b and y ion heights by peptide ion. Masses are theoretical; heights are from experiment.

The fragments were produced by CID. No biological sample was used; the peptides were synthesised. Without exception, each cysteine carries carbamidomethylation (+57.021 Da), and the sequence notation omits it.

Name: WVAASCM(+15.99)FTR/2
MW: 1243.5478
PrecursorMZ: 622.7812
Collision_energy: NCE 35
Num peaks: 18
276.167 3 y2+
286.155 20 b2+
357.192 12 b3+
409.170 5 y6++
423.235 2 y3+
428.229 7 b4+
480.207 10 y8++
515.261 4 b5+
529.742 3 y9++
570.270 3 y4+
730.301 11 y5+
817.333 29 y6+
822.327 2 b7+
888.370 26 y7+
959.407 100 y8+
969.396 2 b8+
1058.476 3 y9+
1070.443 3 b9+

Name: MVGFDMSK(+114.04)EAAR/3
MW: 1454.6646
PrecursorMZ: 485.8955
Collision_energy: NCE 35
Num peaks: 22
175.119 3 y1+
231.116 15 b2+
246.156 3 y2+
288.138 2 b3+
317.193 4 y3+
344.690 3 y5++
388.206 3 y6++
435.206 2 b4+
446.236 6 y4+
453.727 10 y7++
505.725 1 b8++
511.240 5 y8++
550.233 2 b5+
570.247 2 b9++
584.774 3 y9++
605.765 2 b10++
613.285 100 y10++
641.284 2 b11++
662.819 45 y11++
681.273 2 b6+
688.374 10 y5+
775.406 1 y6+

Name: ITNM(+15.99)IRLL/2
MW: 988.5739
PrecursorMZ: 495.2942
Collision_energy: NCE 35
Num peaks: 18
215.139 22 b2+
245.186 13 y2+
257.689 2 y4++
329.182 4 b3+
331.207 3 y5++
373.205 23 b6++
388.228 64 y6++
401.287 47 y3+
429.747 41 b7++
438.752 51 y7++
476.217 30 b4+
514.371 45 y4+
589.301 14 b5+
661.407 22 y5+
745.403 35 b6+
775.449 100 y6+
858.487 13 b7+
876.497 28 y7+

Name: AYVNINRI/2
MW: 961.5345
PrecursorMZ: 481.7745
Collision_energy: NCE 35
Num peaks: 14
235.108 66 b2+
288.203 11 y2+
334.176 36 b3+
364.724 35 y6++
402.246 87 y3+
416.227 82 b7++
446.256 10 y7++
448.219 15 b4+
515.330 30 y4+
561.303 32 b5+
629.373 100 y5+
675.346 4 b6+
728.441 94 y6+
831.447 17 b7+

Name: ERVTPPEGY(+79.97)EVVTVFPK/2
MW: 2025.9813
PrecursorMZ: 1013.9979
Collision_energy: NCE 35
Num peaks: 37
385.219 3 b3+
391.234 26 y3+
486.267 19 b4+
490.302 3 y4+
555.237 1 b9++
583.320 3 b5+
591.350 20 y5+
619.758 4 b10++
669.292 2 b11++
680.373 3 b6+
690.419 5 y6+
718.826 4 b12++
722.842 1 y12++
769.350 4 b13++
771.368 8 y13++
789.487 5 y7+
809.415 22 b7+
818.885 4 b14++
866.437 6 b8+
871.426 4 y15++
892.419 6 b15++
918.529 13 y8+
940.945 10 b16++
949.477 16 y16++
1109.466 4 b9+
1218.581 11 y10+
1238.509 3 b10+
1337.577 3 b11+
1436.646 4 b12+
1444.676 3 y12+
1537.693 6 b13+
1541.729 100 y13+
1636.762 5 b14+
1642.776 13 y14+
1741.845 2 y15+
1783.830 9 b15+
1880.883 1 b16+

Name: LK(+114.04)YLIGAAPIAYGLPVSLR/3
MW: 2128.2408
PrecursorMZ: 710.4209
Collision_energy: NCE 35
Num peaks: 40
286.182 4 y5++
288.203 1 y2+
356.229 3 b2+
375.235 5 y3+
437.263 2 b7++
452.766 4 y8++
472.782 5 b8++
474.303 2 y4+
488.285 3 y9++
519.293 6 b3+
521.308 9 b9++
571.356 100 y5+
577.850 14 b10++
593.353 51 y11++
613.369 18 b11++
628.872 5 y12++
632.377 6 b4+
684.440 23 y6+
692.901 5 y14++
694.900 23 b12++
723.411 17 b13++
741.462 63 y7+
745.461 11 b5+
749.443 1 y15++
779.953 23 b14++
802.482 4 b6+
873.519 11 b7+
878.014 2 b16++
887.517 3 y17++
904.525 38 y8+
921.530 6 b17++
944.556 37 b8+
975.562 14 y9+
978.072 3 b18++
1041.609 2 b9+
1088.646 2 y10+
1154.693 3 b10+
1185.699 4 y11+
1225.730 3 b11+
1558.899 1 b14+

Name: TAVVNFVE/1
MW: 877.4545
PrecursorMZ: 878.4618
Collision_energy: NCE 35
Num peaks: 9
371.229 2 b4+
394.197 1 y3+
485.272 8 b5+
508.240 12 y4+
607.309 15 y5+
632.340 78 b6+
706.377 10 y6+
731.409 100 b7+
777.414 3 y7+

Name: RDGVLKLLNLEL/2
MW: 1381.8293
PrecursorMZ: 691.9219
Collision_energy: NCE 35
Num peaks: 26
261.145 3 y2+
272.135 14 b2+
329.157 3 b3+
374.229 6 y3+
391.748 9 b7++
428.225 25 b4+
448.290 24 b8++
488.271 10 y4+
505.311 23 b9++
541.309 100 b5+
556.358 4 y10++
561.853 56 b10++
601.356 9 y5+
613.871 2 y11++
626.375 60 b11++
669.404 76 b6+
714.440 5 y6+
782.488 68 b7+
842.535 14 y7+
895.572 75 b8+
955.619 8 y8+
1009.615 22 b9+
1054.687 1 y9+
1111.708 15 y10+
1122.699 12 b10+
1226.735 3 y11+

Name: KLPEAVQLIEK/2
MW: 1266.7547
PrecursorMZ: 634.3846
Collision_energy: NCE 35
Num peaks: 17
242.186 10 b2+
276.155 2 y2+
389.239 2 y3+
468.282 2 b4+
502.324 2 y4+
513.795 96 y9++
539.319 1 b5+
570.337 38 y10++
729.451 5 y6+
766.446 1 b7+
800.488 11 y7+
879.530 2 b8+
929.530 4 y8+
992.614 5 b9+
1026.583 100 y9+
1121.656 3 b10+
1139.667 11 y10+

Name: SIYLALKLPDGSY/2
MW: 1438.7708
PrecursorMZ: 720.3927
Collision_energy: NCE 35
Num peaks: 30
269.113 3 y2+
326.135 2 y3+
364.187 13 b3+
390.200 1 y7++
395.247 1 b7++
441.162 4 y4+
446.742 3 y8++
451.789 2 b8++
477.271 12 b4+
500.315 2 b9++
538.214 96 y5+
548.308 27 b5+
557.829 18 b10++
586.340 8 b11++
620.335 54 y11++
629.856 100 b12++
651.298 41 y6+
661.392 41 b6+
676.877 6 y12++
779.393 81 y7+
789.487 20 b7+
892.477 67 y8+
902.571 99 b8+
963.515 48 y9+
999.624 7 b9+
1076.599 12 y10+
1114.651 3 b10+
1171.672 7 b11+
1239.662 6 y11+
1258.704 9 b12+

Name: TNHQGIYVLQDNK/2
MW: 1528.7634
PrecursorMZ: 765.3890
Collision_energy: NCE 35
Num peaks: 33
261.156 22 y2+
353.157 13 b3+
358.701 13 y6++
376.183 13 y3+
407.696 13 b7++
440.232 9 y7++
457.230 13 b8++
481.215 13 b4+
496.774 9 y8++
504.241 22 y4+
513.772 9 b9++
525.285 22 y9++
538.237 17 b5+
577.801 9 b10++
589.314 17 y10++
617.325 30 y5+
635.315 35 b11++
651.321 43 b6+
657.844 100 y11++
692.336 17 b12++
714.865 22 y12++
716.394 22 y6+
814.384 17 b7+
879.457 30 y7+
913.453 22 b8+
992.541 22 y8+
1026.537 30 b9+
1049.563 43 y9+
1154.595 13 b10+
1177.621 30 y10+
1269.622 43 b11+
1314.680 4 y11+
1383.665 13 b12+

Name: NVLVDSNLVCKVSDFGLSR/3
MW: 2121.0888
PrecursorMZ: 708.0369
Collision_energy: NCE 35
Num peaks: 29
214.119 3 b2+
262.151 2 y2+
327.203 8 b3+
375.235 2 y3+
426.271 4 b4+
432.257 11 y4+
504.777 2 y9++
541.298 2 b5+
579.325 9 y5+
584.793 3 y10++
621.829 20 b11++
634.327 2 y11++
671.363 19 b12++
690.869 2 y12++
694.352 13 y6+
714.879 2 b13++
772.393 10 b14++
781.384 27 y7+
791.406 4 y14++
845.927 10 b15++
848.920 24 y15++
855.457 2 b8+
874.438 7 b16++
880.452 1 y8+
898.454 40 y16++
930.980 6 b17++
954.996 100 y17++
974.496 4 b18++
1114.556 3 b10+